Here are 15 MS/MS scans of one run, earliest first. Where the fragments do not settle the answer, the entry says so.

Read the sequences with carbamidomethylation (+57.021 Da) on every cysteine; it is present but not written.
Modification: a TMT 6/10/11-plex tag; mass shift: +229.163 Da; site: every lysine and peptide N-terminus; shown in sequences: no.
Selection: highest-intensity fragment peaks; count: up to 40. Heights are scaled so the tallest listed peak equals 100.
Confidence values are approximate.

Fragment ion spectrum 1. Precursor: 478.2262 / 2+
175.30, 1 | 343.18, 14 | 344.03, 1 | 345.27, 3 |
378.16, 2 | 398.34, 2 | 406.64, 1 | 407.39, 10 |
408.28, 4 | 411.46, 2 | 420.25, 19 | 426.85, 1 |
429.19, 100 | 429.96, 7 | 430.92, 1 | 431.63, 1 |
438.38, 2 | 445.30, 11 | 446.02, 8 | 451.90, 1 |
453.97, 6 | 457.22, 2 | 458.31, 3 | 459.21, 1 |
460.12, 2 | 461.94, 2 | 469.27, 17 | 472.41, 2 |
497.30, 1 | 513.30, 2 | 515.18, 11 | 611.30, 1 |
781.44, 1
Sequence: none found
Observed mass: 954.438 Da

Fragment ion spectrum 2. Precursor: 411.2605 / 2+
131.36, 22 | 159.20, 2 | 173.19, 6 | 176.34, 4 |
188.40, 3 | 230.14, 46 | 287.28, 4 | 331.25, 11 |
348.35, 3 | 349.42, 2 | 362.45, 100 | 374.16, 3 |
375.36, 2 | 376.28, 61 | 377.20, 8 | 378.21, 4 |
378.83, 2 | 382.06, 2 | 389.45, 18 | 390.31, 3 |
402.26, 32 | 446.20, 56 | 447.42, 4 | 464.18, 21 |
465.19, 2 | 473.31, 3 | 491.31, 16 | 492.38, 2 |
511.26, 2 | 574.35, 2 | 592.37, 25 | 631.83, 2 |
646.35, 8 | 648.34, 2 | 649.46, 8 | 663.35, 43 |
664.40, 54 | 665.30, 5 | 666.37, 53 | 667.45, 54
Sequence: unassigned
Observed mass: 820.506 Da

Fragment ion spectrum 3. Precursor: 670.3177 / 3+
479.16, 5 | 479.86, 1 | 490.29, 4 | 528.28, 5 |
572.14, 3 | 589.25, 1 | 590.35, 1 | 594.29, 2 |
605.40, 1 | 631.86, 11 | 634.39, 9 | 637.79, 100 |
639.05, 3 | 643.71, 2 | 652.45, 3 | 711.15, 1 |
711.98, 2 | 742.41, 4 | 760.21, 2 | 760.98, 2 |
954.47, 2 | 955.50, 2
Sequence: unknown
Observed mass: 2007.931 Da

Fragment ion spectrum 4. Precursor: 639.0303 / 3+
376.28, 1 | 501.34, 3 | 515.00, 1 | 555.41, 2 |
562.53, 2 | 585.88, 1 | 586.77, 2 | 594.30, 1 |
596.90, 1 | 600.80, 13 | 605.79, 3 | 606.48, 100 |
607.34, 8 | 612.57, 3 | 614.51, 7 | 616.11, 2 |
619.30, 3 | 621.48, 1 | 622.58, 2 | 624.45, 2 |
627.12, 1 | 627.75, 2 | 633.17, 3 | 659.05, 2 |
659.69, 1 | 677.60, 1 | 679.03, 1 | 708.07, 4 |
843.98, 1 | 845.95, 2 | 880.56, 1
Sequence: no peptide assigned
Observed mass: 1914.069 Da

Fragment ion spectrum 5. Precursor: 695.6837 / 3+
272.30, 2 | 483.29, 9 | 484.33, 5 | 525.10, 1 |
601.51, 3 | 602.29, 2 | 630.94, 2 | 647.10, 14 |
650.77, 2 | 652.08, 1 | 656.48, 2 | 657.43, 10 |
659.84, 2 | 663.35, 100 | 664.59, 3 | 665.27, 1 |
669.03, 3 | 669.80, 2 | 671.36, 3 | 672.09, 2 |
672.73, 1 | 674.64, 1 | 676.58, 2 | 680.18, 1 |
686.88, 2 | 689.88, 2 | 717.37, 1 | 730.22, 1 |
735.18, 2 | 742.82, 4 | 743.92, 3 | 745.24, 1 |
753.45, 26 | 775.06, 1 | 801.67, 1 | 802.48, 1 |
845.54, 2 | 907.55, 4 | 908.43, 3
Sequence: none found
Observed mass: 2084.029 Da

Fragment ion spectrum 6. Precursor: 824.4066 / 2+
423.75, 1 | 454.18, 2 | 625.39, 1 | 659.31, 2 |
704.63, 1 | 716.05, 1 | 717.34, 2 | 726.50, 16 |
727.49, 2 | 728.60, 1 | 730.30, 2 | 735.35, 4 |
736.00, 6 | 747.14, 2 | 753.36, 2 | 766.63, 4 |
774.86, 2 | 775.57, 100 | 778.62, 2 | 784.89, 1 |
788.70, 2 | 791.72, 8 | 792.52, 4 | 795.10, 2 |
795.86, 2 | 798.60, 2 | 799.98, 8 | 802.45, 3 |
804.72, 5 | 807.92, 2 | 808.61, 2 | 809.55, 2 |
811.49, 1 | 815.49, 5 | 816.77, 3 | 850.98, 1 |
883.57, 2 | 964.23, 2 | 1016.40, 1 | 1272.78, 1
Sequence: not identified
Observed mass: 1646.799 Da

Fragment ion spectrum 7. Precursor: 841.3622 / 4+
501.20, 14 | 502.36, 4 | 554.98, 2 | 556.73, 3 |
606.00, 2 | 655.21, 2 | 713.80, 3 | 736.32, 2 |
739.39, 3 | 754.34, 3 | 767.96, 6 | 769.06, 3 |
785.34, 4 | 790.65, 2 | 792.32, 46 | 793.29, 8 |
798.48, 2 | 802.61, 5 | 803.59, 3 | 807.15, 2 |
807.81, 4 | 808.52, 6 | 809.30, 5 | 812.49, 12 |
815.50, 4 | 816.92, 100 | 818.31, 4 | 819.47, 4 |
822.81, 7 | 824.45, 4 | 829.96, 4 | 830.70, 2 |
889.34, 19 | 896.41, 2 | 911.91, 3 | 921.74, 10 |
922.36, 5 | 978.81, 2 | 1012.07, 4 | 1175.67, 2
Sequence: not identified
Observed mass: 3361.420 Da

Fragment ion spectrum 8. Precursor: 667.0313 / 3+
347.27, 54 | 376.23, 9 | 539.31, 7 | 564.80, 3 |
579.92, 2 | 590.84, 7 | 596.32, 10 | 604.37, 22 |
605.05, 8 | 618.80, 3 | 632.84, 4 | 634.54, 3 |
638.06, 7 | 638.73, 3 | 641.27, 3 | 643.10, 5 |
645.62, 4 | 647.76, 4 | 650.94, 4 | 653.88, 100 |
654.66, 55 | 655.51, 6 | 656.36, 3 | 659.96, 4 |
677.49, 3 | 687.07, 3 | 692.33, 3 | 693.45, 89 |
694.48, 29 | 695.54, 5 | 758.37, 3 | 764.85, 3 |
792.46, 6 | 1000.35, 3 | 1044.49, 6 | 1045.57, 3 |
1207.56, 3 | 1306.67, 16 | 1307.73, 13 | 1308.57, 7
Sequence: VDLVDESGYVPGYK
ID confidence: high, 99%
Alternative assignments: none close
Precursor mass error: +0.3 ppm
Explained intensity: 69%
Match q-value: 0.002
From protein: Tubulin polymerization-promoting protein (Tppp, Q7TQD2)
Observed mass: 1998.072 Da
Peak annotations: 376.23: y1, 596.32: y3, 693.45: y4, 347.27: y4^2, 792.46: y5, 1044.49: b8, 1207.56: b9, 604.37: b9^2, 1306.67: b10, 653.88: b10^2, 694.48: y4 13C, 1045.57: b8 13C, 1307.73: b10 13C

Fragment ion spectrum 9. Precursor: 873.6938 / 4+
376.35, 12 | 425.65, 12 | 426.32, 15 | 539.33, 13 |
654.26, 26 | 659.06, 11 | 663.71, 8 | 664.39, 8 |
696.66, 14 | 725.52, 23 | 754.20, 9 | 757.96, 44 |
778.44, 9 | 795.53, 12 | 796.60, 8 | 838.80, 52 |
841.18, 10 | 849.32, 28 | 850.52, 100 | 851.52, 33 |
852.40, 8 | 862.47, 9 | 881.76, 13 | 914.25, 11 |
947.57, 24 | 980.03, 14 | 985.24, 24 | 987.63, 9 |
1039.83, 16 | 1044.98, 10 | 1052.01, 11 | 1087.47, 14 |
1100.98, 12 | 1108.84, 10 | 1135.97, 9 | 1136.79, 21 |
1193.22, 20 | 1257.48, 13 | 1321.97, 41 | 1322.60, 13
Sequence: not identified
Observed mass: 3490.746 Da

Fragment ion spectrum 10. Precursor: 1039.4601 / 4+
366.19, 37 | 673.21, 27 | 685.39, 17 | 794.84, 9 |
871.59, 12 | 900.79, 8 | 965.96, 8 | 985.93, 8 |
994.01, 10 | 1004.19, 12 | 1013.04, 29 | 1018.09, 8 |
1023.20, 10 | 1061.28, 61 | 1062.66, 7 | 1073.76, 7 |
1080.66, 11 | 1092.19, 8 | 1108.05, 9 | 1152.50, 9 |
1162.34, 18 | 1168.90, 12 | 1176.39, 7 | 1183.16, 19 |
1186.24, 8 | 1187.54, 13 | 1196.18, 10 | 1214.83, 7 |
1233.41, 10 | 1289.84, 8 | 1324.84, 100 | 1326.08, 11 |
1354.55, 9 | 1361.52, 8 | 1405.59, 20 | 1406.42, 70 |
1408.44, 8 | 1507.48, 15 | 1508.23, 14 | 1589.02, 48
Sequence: none found
Observed mass: 4153.811 Da

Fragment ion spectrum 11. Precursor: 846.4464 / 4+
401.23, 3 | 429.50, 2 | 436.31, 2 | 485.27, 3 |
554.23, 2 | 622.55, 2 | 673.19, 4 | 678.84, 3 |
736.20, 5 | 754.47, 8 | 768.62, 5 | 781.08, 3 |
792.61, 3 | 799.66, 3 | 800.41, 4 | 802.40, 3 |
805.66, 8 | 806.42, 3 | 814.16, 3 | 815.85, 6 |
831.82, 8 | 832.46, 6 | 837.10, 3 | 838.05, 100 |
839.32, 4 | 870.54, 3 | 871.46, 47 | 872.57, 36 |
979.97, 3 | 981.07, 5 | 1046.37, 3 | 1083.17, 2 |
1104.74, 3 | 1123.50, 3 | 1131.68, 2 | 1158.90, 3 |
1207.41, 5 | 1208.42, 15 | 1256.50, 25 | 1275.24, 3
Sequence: unknown
Observed mass: 3381.756 Da

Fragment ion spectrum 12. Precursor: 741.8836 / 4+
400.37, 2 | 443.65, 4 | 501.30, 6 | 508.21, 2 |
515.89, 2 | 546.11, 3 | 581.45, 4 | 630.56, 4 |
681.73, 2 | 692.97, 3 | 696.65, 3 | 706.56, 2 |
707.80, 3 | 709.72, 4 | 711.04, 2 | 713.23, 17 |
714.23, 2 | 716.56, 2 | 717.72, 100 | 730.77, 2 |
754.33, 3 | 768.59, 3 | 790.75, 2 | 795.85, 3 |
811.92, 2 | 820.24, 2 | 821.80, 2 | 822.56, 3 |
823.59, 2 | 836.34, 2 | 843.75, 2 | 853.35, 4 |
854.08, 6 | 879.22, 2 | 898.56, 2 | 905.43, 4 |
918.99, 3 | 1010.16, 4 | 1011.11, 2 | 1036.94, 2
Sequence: KGLEFPMTDLDMLS[Phospho]PIHTPQR
ID confidence: fairly high, 85%
Alternative assignments: none close
Precursor mass error: -0.1 ppm
Explained intensity: 54%
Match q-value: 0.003
From protein: Target of Myb1 membrane trafficking protein (Tom1, O88746)
Observed mass: 2963.505 Da
Peak annotations: 501.30: y4, 630.56: y10^2, 918.99: b12^2, 581.45: y10-H3PO4^2, 1010.16: b14-H3PO4^2, 717.72: p-H3PO4^4

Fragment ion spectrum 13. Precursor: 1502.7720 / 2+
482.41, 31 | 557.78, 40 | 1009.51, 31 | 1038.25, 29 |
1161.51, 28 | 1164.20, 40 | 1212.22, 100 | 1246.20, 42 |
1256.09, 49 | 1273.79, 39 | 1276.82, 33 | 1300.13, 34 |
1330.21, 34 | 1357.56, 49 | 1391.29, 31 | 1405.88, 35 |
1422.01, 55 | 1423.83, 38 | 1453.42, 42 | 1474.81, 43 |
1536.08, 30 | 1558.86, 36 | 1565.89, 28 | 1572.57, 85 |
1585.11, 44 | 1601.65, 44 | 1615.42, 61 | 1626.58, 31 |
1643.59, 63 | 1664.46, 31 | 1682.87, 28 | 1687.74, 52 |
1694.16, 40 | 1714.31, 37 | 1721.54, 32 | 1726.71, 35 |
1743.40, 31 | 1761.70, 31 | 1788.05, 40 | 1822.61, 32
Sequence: no reliable match
Observed mass: 3003.529 Da

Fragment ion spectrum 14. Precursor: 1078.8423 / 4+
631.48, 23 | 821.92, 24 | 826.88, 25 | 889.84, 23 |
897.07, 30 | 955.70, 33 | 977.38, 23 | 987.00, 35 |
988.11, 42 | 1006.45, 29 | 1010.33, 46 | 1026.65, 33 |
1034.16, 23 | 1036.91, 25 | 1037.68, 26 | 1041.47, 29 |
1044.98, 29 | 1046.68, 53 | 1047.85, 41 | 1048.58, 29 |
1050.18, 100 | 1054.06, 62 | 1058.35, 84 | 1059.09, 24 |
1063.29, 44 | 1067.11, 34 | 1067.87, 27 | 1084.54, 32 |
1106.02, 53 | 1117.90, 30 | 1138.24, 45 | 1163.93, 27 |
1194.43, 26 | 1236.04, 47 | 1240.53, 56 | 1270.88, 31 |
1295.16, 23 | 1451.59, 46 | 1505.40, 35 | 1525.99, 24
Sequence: unknown
Observed mass: 4311.340 Da

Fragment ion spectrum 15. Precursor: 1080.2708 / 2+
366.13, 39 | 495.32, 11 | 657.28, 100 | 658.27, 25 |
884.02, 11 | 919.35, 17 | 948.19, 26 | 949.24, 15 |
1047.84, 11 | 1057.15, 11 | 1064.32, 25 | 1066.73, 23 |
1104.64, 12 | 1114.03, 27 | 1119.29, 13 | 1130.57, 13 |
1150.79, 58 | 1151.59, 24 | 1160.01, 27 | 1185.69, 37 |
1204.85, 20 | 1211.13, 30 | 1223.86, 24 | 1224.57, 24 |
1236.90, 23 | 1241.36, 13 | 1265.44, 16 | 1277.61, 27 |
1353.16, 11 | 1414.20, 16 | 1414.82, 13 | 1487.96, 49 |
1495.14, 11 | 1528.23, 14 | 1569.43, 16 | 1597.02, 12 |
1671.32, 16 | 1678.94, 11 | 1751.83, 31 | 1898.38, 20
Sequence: no confident match
Observed mass: 2158.527 Da

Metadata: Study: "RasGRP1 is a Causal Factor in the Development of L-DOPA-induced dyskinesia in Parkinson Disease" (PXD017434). The sample analysed here came from Mus musculus. Sample conditions: material: striatum; treatment: L-DOPA; extract: phosphopeptide enrichment (Fe-NTA). The peptides result from digestion with trypsin. Recorded with CID fragmentation (instrument: Orbitrap Fusion). Fragment masses are of low resolution, good to about 0.5 m/z.